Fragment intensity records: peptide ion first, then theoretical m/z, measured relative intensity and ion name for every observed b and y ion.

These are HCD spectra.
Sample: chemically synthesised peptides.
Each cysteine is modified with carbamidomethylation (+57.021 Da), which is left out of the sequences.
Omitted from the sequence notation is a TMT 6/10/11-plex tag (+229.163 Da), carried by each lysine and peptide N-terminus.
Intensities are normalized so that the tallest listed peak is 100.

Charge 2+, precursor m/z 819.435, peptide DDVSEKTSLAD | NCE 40
pk 205.082 2 y2; pk 345.197 31 b1; pk 460.224 100 b2; pk 559.292 21 b3; pk 566.816 14 b6^2+; pk 617.340 13 b7^2+
pk 646.325 15 b4; pk 660.856 30 b8^2+; pk 717.398 13 b9^2+; pk 752.917 6 b10^2+; pk 775.367 19 b5; pk 863.504 8 y6
pk 992.546 2 y7; pk 1079.578 6 y8; pk 1178.647 4 y9; pk 1293.674 2 y10

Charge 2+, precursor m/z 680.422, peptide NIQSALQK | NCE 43
pk 344.213 100 b1; pk 376.276 35 y1; pk 457.297 35 b2; pk 504.334 22 y2; pk 585.356 26 b3; pk 617.418 13 y3
pk 672.388 24 b4; pk 688.456 8 y4; pk 743.425 20 b5; pk 775.488 12 y5; pk 856.509 7 b6; pk 903.546 5 y6
pk 984.568 2 b7; pk 1016.630 2 y7

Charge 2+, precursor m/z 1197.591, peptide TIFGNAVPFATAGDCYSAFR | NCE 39
pk 175.119 22 y1; pk 322.187 6 y2; pk 331.218 94 b1; pk 393.224 7 y3; pk 444.302 66 b2; pk 480.257 7 y4
pk 591.370 31 b3; pk 643.320 10 y5; pk 648.392 24 b4; pk 762.435 79 b5; pk 803.350 80 y6; pk 833.472 100 b6
pk 918.377 3 y7; pk 932.540 55 b7; pk 975.399 5 y8; pk 1046.436 7 y9; pk 1147.484 7 y10; pk 1176.661 2 b9
pk 1218.521 6 y11; pk 1247.699 1 b10; pk 1365.589 4 y12; pk 1462.642 51 y13; pk 1561.710 6 y14; pk 1632.748 3 y15
pk 1803.812 3 y17; pk 1950.880 2 y18

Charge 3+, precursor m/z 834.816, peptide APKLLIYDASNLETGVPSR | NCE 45
pk 175.119 76 y1; pk 262.151 5 y2; pk 301.207 88 b1; pk 359.204 59 y3; pk 378.263 41 b3^2+; pk 398.260 5 b2
pk 434.805 79 b4^2+; pk 458.272 11 y4; pk 491.347 100 b5^2+; pk 515.294 26 y5; pk 547.889 47 b6^2+; pk 616.341 51 y6
pk 629.420 17 b7^2+; pk 686.934 83 b8^2+; pk 722.452 15 b9^2+; pk 745.384 21 y7; pk 755.518 17 b3; pk 765.968 11 b10^2+
pk 822.990 10 b11^2+; pk 858.468 14 y8; pk 868.602 15 b4; pk 972.511 13 y9; pk 981.686 13 b5; pk 1059.543 16 y10
pk 1094.770 4 b6; pk 1130.580 61 y11; pk 1245.607 18 y12; pk 1408.670 17 y13; pk 1521.754 8 y14; pk 1634.838 5 y15